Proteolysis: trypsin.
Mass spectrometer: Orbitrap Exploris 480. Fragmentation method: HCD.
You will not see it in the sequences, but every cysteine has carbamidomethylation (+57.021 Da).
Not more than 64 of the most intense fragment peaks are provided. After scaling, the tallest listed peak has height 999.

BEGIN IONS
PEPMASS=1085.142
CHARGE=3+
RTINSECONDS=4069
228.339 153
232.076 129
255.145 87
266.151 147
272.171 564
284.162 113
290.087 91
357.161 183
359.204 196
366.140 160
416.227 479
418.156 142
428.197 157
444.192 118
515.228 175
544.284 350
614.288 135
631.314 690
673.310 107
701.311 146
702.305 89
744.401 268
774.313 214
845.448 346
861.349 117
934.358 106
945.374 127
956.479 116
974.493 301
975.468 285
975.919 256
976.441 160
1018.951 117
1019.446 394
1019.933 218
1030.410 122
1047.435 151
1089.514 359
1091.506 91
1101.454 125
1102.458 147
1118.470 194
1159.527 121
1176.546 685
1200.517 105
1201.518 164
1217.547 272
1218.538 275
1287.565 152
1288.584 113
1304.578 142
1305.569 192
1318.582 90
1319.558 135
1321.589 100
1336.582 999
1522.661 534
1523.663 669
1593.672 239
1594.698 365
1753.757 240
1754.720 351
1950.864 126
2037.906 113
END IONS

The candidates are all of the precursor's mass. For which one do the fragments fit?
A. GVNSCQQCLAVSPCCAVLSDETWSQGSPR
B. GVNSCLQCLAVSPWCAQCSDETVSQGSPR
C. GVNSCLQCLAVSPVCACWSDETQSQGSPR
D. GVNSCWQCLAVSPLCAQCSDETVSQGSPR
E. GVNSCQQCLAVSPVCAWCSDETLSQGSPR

Best fit: E

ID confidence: secure, 99%
Peak identities: 232.076: internal-CA, 255.145: y2-NH3+, 266.151: internal-VSP-H2O, 272.171: y2+, 284.162: internal-VSP, 357.161: internal-PVC, 359.204: y3+, 416.227: y4+, 418.156: internal-CAW, 428.197: internal-PVCA, 444.192: internal-SPVC, 544.284: y5+, 614.288: y6-NH3+, 631.314: y6+, 744.401: y7+, 774.313: b7+, 845.448: y8+, 934.358: b8+, 956.479: y9-H2O+, 974.493: y9+, 1018.951: y18++, 1019.446: a9+, 1030.410: b9-NH3+, 1047.435: b9+, 1089.514: y10+, 1101.454: b10-NH3+, 1102.458: b10-NH3+ M+1, 1118.470: b10+, 1159.527: y11-NH3+, 1176.546: y11+, 1200.517: b11-NH3+, 1217.547: b11+, 1287.565: b12-NH3+, 1304.578: b12+, 1318.582: y12-H2O+, 1319.558: y12-NH3+, 1336.582: y12+, 1522.661: y13+, 1523.663: y13+ M+1, 1593.672: y14+, 1753.757: y15+